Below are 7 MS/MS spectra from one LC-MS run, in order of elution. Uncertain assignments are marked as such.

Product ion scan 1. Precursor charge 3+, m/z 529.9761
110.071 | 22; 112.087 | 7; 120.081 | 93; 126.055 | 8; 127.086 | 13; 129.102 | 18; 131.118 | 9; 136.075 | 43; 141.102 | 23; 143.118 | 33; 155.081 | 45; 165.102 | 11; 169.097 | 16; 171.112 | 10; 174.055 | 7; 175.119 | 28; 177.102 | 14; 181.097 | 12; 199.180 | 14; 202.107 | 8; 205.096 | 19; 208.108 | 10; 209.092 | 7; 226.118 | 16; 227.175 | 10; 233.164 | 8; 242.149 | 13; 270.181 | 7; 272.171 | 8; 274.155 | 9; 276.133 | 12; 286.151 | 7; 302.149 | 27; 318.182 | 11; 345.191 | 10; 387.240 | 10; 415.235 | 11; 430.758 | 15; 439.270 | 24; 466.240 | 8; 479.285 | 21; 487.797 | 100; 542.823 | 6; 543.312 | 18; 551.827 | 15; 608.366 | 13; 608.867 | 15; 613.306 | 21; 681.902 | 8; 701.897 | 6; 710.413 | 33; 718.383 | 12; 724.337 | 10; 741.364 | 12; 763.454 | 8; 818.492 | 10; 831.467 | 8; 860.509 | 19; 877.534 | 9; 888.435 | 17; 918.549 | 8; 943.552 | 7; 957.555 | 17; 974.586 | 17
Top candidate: APGFLQPPPLR[Methyl]QPR
Probability: 85%
Ions assigned:
110.071 | 22 unassigned; 112.087 | 7 imm. R-NH3; 120.081 | 93 imm. F; 126.055 | 8 unassigned; 127.086 | 13 int PG-CO; 129.102 | 18 unassigned; 131.118 | 9 unassigned; 136.075 | 43 unassigned; 141.102 | 23 a2; 143.118 | 33 unassigned; 155.081 | 45 int PG; 165.102 | 11 unassigned; 169.097 | 16 b2; 171.112 | 10 unassigned; 174.055 | 7 unassigned; 175.119 | 28 y1; 177.102 | 14 int GF-CO; 181.097 | 12 unassigned; 199.180 | 14 unassigned; 202.107 | 8 unassigned; 205.096 | 19 int GF; 208.108 | 10 b3-H2O; 209.092 | 7 unassigned; 226.118 | 16 b3; 227.175 | 10 unassigned; 233.164 | 8 unassigned; 242.149 | 13 int LQ; 270.181 | 7 unassigned; 272.171 | 8 y2; 274.155 | 9 unassigned; 276.133 | 12 unassigned; 286.151 | 7 unassigned; 302.149 | 27 int PGF; 318.182 | 11 int GFL; 345.191 | 10 unassigned; 387.240 | 10 unassigned; 415.235 | 11 int PGFL; 430.758 | 15 y7-NH3++; 439.270 | 24 y7++; 466.240 | 8 unassigned; 479.285 | 21 y8-NH3++; 487.797 | 100 y8++; 542.823 | 6 unassigned; 543.312 | 18 y9-NH3++; 551.827 | 15 y9++; 608.366 | 13 y10++; 608.867 | 15 y10++ isotope; 613.306 | 21 unassigned; 681.902 | 8 y11++; 701.897 | 6 y12-NH3++; 710.413 | 33 y12++; 718.383 | 12 unassigned; 724.337 | 10 unassigned; 741.364 | 12 unassigned; 763.454 | 8 y6-NH3; 818.492 | 10 unassigned; 831.467 | 8 unassigned; 860.509 | 19 y7-NH3; 877.534 | 9 y7; 888.435 | 17 unassigned; 918.549 | 8 unassigned; 943.552 | 7 unassigned; 957.555 | 17 y8-NH3; 974.586 | 17 y8

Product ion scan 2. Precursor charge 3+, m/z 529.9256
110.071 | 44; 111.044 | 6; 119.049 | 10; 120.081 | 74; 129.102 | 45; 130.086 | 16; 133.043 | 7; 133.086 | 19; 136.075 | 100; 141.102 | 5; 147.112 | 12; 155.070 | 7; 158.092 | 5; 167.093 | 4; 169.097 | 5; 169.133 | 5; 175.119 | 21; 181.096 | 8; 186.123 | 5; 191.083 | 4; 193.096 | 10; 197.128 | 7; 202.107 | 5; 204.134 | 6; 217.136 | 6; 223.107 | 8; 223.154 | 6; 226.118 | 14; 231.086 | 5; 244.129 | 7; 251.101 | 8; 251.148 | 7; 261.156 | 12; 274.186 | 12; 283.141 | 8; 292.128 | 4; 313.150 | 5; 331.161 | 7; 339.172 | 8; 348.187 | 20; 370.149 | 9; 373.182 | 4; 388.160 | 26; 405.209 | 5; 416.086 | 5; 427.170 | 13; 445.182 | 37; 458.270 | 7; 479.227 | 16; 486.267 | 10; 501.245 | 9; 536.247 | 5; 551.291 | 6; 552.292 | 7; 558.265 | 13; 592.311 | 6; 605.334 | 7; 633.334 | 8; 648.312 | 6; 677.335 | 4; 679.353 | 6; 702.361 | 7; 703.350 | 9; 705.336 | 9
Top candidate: SYH[Carbamidomethyl]IFYQIMSNK
Probability: 35%
Not ruled out: [Carbamidomethyl]-SYHIFYQIMSNK, probability 35%
These differ only in where the modification sits.
Ions assigned (top candidate):
110.071 | 44 imm. H; 111.044 | 6 unassigned; 119.049 | 10 unassigned; 120.081 | 74 imm. F; 129.102 | 45 y1-H2O; 130.086 | 16 y1-NH3; 133.043 | 7 unassigned; 133.086 | 19 unassigned; 136.075 | 100 imm. Y; 141.102 | 5 unassigned; 147.112 | 12 y1; 155.070 | 7 unassigned; 158.092 | 5 unassigned; 167.093 | 4 unassigned; 169.097 | 5 unassigned; 169.133 | 5 unassigned; 175.119 | 21 unassigned; 181.096 | 8 unassigned; 186.123 | 5 unassigned; 191.083 | 4 unassigned; 193.096 | 10 unassigned; 197.128 | 7 unassigned; 202.107 | 5 unassigned; 204.134 | 6 unassigned; 217.136 | 6 unassigned; 223.107 | 8 a2; 223.154 | 6 unassigned; 226.118 | 14 unassigned; 231.086 | 5 unassigned; 244.129 | 7 y2-NH3; 251.101 | 8 b2; 251.148 | 7 unassigned; 261.156 | 12 y2; 274.186 | 12 unassigned; 283.141 | 8 unassigned; 292.128 | 4 int YQ; 313.150 | 5 unassigned; 331.161 | 7 y3-NH3; 339.172 | 8 unassigned; 348.187 | 20 y3; 370.149 | 9 unassigned; 373.182 | 4 unassigned; 388.160 | 26 unassigned; 405.209 | 5 unassigned; 416.086 | 5 unassigned; 427.170 | 13 b3-H2O; 445.182 | 37 b3; 458.270 | 7 unassigned; 479.227 | 16 y4; 486.267 | 10 unassigned; 501.245 | 9 unassigned; 536.247 | 5 unassigned; 551.291 | 6 unassigned; 552.292 | 7 unassigned; 558.265 | 13 b4; 592.311 | 6 y5; 605.334 | 7 unassigned; 633.334 | 8 unassigned; 648.312 | 6 unassigned; 677.335 | 4 a5; 679.353 | 6 unassigned; 702.361 | 7 y6-H2O; 703.350 | 9 unassigned; 705.336 | 9 b5

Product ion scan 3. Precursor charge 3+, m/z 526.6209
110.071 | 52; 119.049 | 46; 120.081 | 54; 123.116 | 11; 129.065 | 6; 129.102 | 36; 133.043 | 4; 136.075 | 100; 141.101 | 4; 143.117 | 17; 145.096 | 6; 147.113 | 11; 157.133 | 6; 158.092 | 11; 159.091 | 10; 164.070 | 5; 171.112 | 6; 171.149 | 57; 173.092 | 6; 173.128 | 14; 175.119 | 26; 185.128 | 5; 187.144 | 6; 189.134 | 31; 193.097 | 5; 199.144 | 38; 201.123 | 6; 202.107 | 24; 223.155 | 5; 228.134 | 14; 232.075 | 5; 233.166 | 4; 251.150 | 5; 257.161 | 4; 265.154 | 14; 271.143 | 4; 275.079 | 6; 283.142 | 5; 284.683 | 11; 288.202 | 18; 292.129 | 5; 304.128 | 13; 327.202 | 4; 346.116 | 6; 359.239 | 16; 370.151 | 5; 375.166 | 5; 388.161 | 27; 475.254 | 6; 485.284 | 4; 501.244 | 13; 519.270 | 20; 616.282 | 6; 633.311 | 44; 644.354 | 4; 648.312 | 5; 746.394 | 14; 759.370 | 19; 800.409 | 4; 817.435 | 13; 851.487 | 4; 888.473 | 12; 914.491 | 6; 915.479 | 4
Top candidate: VVVAGYTAALNC[Carbamidomethyl]AVR[Methyl]
Probability: 80%
Ions assigned:
110.071 | 52 unassigned; 119.049 | 46 unassigned; 120.081 | 54 unassigned; 123.116 | 11 unassigned; 129.065 | 6 unassigned; 129.102 | 36 unassigned; 133.043 | 4 imm. C(cam); 136.075 | 100 imm. Y; 141.101 | 4 unassigned; 143.117 | 17 unassigned; 145.096 | 6 unassigned; 147.113 | 11 unassigned; 157.133 | 6 unassigned; 158.092 | 11 unassigned; 159.091 | 10 unassigned; 164.070 | 5 unassigned; 171.112 | 6 unassigned; 171.149 | 57 a2; 173.092 | 6 unassigned; 173.128 | 14 unassigned; 175.119 | 26 unassigned; 185.128 | 5 unassigned; 187.144 | 6 unassigned; 189.134 | 31 y1; 193.097 | 5 unassigned; 199.144 | 38 b2; 201.123 | 6 unassigned; 202.107 | 24 unassigned; 223.155 | 5 unassigned; 228.134 | 14 int VAG; 232.075 | 5 unassigned; 233.166 | 4 unassigned; 251.150 | 5 unassigned; 257.161 | 4 unassigned; 265.154 | 14 unassigned; 271.143 | 4 unassigned; 275.079 | 6 unassigned; 283.142 | 5 unassigned; 284.683 | 11 unassigned; 288.202 | 18 y2; 292.129 | 5 int AGY; 304.128 | 13 unassigned; 327.202 | 4 int VVAG; 346.116 | 6 int NC[Carbamidomethyl]A; 359.239 | 16 y3; 370.151 | 5 unassigned; 375.166 | 5 unassigned; 388.161 | 27 int LNC[Carbamidomethyl]; 475.254 | 6 unassigned; 485.284 | 4 unassigned; 501.244 | 13 unassigned; 519.270 | 20 y4; 616.282 | 6 y5-NH3; 633.311 | 44 y5; 644.354 | 4 unassigned; 648.312 | 5 unassigned; 746.394 | 14 y6; 759.370 | 19 unassigned; 800.409 | 4 y7-NH3; 817.435 | 13 y7; 851.487 | 4 unassigned; 888.473 | 12 y8; 914.491 | 6 unassigned; 915.479 | 4 unassigned

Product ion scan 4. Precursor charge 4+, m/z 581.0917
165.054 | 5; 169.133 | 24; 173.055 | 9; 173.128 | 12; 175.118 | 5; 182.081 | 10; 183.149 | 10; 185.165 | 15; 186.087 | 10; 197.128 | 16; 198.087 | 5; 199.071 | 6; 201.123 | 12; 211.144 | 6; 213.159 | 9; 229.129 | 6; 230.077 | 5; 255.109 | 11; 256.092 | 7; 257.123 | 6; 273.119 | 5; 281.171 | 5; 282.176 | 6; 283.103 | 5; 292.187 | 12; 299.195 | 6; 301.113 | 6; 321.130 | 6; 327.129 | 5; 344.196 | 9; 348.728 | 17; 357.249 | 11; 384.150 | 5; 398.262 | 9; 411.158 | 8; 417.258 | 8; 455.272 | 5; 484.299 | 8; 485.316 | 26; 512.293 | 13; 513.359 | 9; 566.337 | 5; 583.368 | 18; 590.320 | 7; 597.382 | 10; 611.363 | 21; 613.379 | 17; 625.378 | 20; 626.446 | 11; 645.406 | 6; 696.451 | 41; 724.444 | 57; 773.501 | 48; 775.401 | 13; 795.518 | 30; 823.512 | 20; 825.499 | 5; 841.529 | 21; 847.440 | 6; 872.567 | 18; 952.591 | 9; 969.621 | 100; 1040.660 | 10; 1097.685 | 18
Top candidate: VGAGR[Methyl]GVLVTGDGAGAPVFLRPLK
Probability: 80%
Ions assigned:
165.054 | 5 unassigned; 169.133 | 24 int PV-CO; 173.055 | 9 int GD; 173.128 | 12 int VT-CO; 175.118 | 5 unassigned; 182.081 | 10 unassigned; 183.149 | 10 int PL-CO; 185.165 | 15 int VL-CO; 186.087 | 10 int GAG; 197.128 | 16 int PV; 198.087 | 5 unassigned; 199.071 | 6 unassigned; 201.123 | 12 int VT; 211.144 | 6 int PL; 213.159 | 9 int VL; 229.129 | 6 unassigned; 230.077 | 5 int GDG; 255.109 | 11 unassigned; 256.092 | 7 unassigned; 257.123 | 6 int GAGA; 273.119 | 5 unassigned; 281.171 | 5 unassigned; 282.176 | 6 unassigned; 283.103 | 5 unassigned; 292.187 | 12 unassigned; 299.195 | 6 unassigned; 301.113 | 6 int GDGA; 321.130 | 6 unassigned; 327.129 | 5 unassigned; 344.196 | 9 int PVF; 348.728 | 17 unassigned; 357.249 | 11 y3; 384.150 | 5 unassigned; 398.262 | 9 unassigned; 411.158 | 8 unassigned; 417.258 | 8 int FLR; 455.272 | 5 b5; 484.299 | 8 a6; 485.316 | 26 y8++; 512.293 | 13 b6; 513.359 | 9 unassigned; 566.337 | 5 unassigned; 583.368 | 18 a7; 590.320 | 7 unassigned; 597.382 | 10 unassigned; 611.363 | 21 b7; 613.379 | 17 y12++; 625.378 | 20 unassigned; 626.446 | 11 unassigned; 645.406 | 6 unassigned; 696.451 | 41 a8; 724.444 | 57 b8; 773.501 | 48 y6; 775.401 | 13 unassigned; 795.518 | 30 a9; 823.512 | 20 b9; 825.499 | 5 unassigned; 841.529 | 21 unassigned; 847.440 | 6 unassigned; 872.567 | 18 y7; 952.591 | 9 y8-NH3; 969.621 | 100 y8; 1040.660 | 10 y9; 1097.685 | 18 y10

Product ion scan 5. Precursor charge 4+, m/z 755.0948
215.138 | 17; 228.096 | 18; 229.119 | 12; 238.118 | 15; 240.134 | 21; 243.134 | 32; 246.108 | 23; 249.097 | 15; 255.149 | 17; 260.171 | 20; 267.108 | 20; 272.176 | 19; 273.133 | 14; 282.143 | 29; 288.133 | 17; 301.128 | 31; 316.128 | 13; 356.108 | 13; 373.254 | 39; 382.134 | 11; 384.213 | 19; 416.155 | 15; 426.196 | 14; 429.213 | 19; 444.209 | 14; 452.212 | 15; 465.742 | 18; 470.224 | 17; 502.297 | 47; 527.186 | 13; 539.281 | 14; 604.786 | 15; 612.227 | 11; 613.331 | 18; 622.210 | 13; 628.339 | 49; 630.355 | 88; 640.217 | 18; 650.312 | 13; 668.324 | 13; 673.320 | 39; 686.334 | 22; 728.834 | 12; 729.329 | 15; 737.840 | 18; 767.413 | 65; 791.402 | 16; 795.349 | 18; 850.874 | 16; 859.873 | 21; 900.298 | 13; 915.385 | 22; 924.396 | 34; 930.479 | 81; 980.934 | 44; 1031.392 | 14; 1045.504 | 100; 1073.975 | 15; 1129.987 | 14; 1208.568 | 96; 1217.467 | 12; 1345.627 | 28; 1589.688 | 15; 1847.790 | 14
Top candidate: ANPTTGSLEWLEEDEHYDYHQEIAR[Methyl]
Probability: 85%
Ions assigned:
215.138 | 17 int LE-CO; 228.096 | 18 int TGS-H2O; 229.119 | 12 unassigned; 238.118 | 15 unassigned; 240.134 | 21 unassigned; 243.134 | 32 int LE; 246.108 | 23 int TGS; 249.097 | 15 int EH-H2O; 255.149 | 17 unassigned; 260.171 | 20 y2; 267.108 | 20 int EH; 272.176 | 19 unassigned; 273.133 | 14 int HY-CO; 282.143 | 29 unassigned; 288.133 | 17 int EW-CO; 301.128 | 31 int HY; 316.128 | 13 int EW; 356.108 | 13 unassigned; 373.254 | 39 y3; 382.134 | 11 int DEH; 384.213 | 19 y6++; 416.155 | 15 int HYD; 426.196 | 14 unassigned; 429.213 | 19 int LEW; 444.209 | 14 int PTTGS; 452.212 | 15 unassigned; 465.742 | 18 y7++; 470.224 | 17 unassigned; 502.297 | 47 y4; 527.186 | 13 unassigned; 539.281 | 14 unassigned; 604.786 | 15 y9++; 612.227 | 11 unassigned; 613.331 | 18 y5-NH3; 622.210 | 13 unassigned; 628.339 | 49 unassigned; 630.355 | 88 y5; 640.217 | 18 unassigned; 650.312 | 13 unassigned; 668.324 | 13 unassigned; 673.320 | 39 y10++; 686.334 | 22 unassigned; 728.834 | 12 y11-H2O++; 729.329 | 15 y11-NH3++; 737.840 | 18 y11++; 767.413 | 65 y6; 791.402 | 16 unassigned; 795.349 | 18 y12++; 850.874 | 16 y13-H2O++; 859.873 | 21 y13++; 900.298 | 13 unassigned; 915.385 | 22 y14-H2O++; 924.396 | 34 y14++; 930.479 | 81 y7; 980.934 | 44 y15++; 1031.392 | 14 unassigned; 1045.504 | 100 y8; 1073.975 | 15 y16++; 1129.987 | 14 y17-NH3++; 1208.568 | 96 y9; 1217.467 | 12 unassigned; 1345.627 | 28 y10; 1589.688 | 15 y12; 1847.790 | 14 y14

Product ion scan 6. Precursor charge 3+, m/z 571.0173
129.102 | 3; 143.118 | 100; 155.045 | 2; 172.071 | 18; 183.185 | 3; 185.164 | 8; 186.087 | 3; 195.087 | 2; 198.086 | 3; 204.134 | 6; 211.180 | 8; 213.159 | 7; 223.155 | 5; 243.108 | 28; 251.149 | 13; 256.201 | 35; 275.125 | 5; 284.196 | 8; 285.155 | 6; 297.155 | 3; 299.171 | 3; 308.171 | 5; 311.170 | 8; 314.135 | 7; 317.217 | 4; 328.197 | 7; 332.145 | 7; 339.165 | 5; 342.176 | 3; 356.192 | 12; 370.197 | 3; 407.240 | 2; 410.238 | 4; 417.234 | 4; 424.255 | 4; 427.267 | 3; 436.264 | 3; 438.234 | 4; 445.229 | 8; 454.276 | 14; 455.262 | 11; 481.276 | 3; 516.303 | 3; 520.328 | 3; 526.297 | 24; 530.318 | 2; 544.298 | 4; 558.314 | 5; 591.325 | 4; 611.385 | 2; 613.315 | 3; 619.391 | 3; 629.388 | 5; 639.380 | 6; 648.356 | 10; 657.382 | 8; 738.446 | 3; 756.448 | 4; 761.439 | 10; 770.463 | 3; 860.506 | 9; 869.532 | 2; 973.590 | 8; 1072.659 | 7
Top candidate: [Carbamidomethyl]-LLGNAIVIVLGHHLGK
Probability: 70%
Ions assigned:
129.102 | 3 y1-H2O; 143.118 | 100 a1; 155.045 | 2 unassigned; 172.071 | 18 int GN; 183.185 | 3 unassigned; 185.164 | 8 int IV-CO; 186.087 | 3 int NA; 195.087 | 2 int GH; 198.086 | 3 unassigned; 204.134 | 6 y2; 211.180 | 8 unassigned; 213.159 | 7 int IV; 223.155 | 5 int HL-CO; 243.108 | 28 int GNA; 251.149 | 13 int HL; 256.201 | 35 a2; 275.125 | 5 int HH; 284.196 | 8 b2; 285.155 | 6 int LGN; 297.155 | 3 unassigned; 299.171 | 3 int NAI; 308.171 | 5 int LGH; 311.170 | 8 unassigned; 314.135 | 7 unassigned; 317.217 | 4 y3; 328.197 | 7 unassigned; 332.145 | 7 int GHH; 339.165 | 5 unassigned; 342.176 | 3 unassigned; 356.192 | 12 int LGNA; 370.197 | 3 unassigned; 407.240 | 2 int VLGH; 410.238 | 4 unassigned; 417.234 | 4 unassigned; 424.255 | 4 unassigned; 427.267 | 3 a4; 436.264 | 3 y4-H2O; 438.234 | 4 b4-NH3; 445.229 | 8 int LGHH; 454.276 | 14 y4; 455.262 | 11 b4; 481.276 | 3 unassigned; 516.303 | 3 unassigned; 520.328 | 3 unassigned; 526.297 | 24 b5; 530.318 | 2 unassigned; 544.298 | 4 unassigned; 558.314 | 5 unassigned; 591.325 | 4 unassigned; 611.385 | 2 a6; 613.315 | 3 unassigned; 619.391 | 3 unassigned; 629.388 | 5 b12++; 639.380 | 6 b6; 648.356 | 10 y6; 657.382 | 8 unassigned; 738.446 | 3 b7; 756.448 | 4 unassigned; 761.439 | 10 y7; 770.463 | 3 unassigned; 860.506 | 9 y8; 869.532 | 2 unassigned; 973.590 | 8 y9; 1072.659 | 7 y10

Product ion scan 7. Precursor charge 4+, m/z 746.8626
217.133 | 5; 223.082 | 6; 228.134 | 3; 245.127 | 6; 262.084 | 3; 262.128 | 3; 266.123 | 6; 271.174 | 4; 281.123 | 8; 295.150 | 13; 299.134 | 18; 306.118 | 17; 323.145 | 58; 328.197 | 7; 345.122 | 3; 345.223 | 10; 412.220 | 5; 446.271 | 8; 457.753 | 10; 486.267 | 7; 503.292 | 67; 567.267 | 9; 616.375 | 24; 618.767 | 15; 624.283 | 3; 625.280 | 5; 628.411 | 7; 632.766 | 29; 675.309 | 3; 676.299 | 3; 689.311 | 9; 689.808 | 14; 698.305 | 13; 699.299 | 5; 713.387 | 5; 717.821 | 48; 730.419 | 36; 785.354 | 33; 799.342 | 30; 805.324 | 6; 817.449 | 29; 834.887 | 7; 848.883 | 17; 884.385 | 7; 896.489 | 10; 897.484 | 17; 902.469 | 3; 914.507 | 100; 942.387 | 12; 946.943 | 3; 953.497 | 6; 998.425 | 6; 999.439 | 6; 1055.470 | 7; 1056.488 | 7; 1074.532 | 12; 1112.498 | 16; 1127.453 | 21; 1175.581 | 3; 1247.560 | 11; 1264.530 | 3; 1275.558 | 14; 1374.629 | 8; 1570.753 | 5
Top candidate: [Carbamidomethyl]-AGHPFMWNEHLGYVLTC[Carbamidomethyl]PSNLGTGLR
Probability: 65%
Not ruled out: AGH[Carbamidomethyl]PFMWNEHLGYVLTC[Carbamidomethyl]PSNLGTGLR, probability 10%
These differ only in where the modification sits.
Ions assigned (top candidate):
217.133 | 5 int PF-CO; 223.082 | 6 unassigned; 228.134 | 3 int NL; 245.127 | 6 int PF; 262.084 | 3 int TC[Carbamidomethyl]; 262.128 | 3 unassigned; 266.123 | 6 unassigned; 271.174 | 4 y2-NH3; 281.123 | 8 int PSN-H2O; 295.150 | 13 a3; 299.134 | 18 int PSN; 306.118 | 17 unassigned; 323.145 | 58 b3; 328.197 | 7 y3-NH3; 345.122 | 3 int C[Carbamidomethyl]PS; 345.223 | 10 y3; 412.220 | 5 int PSNL; 446.271 | 8 y4; 457.753 | 10 y9++; 486.267 | 7 y5-NH3; 503.292 | 67 y5; 567.267 | 9 b5; 616.375 | 24 y6; 618.767 | 15 unassigned; 624.283 | 3 unassigned; 625.280 | 5 unassigned; 628.411 | 7 unassigned; 632.766 | 29 b10++; 675.309 | 3 unassigned; 676.299 | 3 unassigned; 689.311 | 9 b11++; 689.808 | 14 b11++ isotope; 698.305 | 13 b6; 699.299 | 5 unassigned; 713.387 | 5 y7-NH3; 717.821 | 48 b12++; 730.419 | 36 y7; 785.354 | 33 unassigned; 799.342 | 30 unassigned; 805.324 | 6 unassigned; 817.449 | 29 y8; 834.887 | 7 unassigned; 848.883 | 17 b14++; 884.385 | 7 b7; 896.489 | 10 y9-H2O; 897.484 | 17 y9-NH3; 902.469 | 3 unassigned; 914.507 | 100 y9; 942.387 | 12 unassigned; 946.943 | 3 b16-H2O++; 953.497 | 6 unassigned; 998.425 | 6 b8; 999.439 | 6 unassigned; 1055.470 | 7 unassigned; 1056.488 | 7 unassigned; 1074.532 | 12 y10; 1112.498 | 16 unassigned; 1127.453 | 21 unassigned; 1175.581 | 3 y11; 1247.560 | 11 unassigned; 1264.530 | 3 b10; 1275.558 | 14 unassigned; 1374.629 | 8 unassigned; 1570.753 | 5 unassigned

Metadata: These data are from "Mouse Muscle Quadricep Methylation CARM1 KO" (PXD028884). Origin (species): Mus musculus. The sample: material: quadriceps muscle; genotype: CARM1 muscle knockout; extract: monomethyl arginine immunoaffinity enrichment. Proteolysis: trypsin. Setup: Q Exactive HF, HCD.